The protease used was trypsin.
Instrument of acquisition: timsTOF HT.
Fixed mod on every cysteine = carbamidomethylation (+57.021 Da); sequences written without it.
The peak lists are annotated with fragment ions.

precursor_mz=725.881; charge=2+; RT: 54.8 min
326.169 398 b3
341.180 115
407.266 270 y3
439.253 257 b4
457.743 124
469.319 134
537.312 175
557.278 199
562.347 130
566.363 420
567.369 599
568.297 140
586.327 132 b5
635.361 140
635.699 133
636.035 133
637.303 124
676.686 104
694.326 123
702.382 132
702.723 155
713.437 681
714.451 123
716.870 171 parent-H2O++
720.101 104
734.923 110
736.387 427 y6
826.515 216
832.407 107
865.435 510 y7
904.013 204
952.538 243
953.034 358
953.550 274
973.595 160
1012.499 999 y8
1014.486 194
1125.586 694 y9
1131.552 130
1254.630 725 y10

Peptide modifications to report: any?
No modification to report.

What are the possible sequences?
PVEIFEEAEFIK
Confidence in the match: high

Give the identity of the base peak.
What appears at m/z 1012.499 is y8, namely the last 8 residues (FEEAEFIK), charge 1+.

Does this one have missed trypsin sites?
The peptide contains none.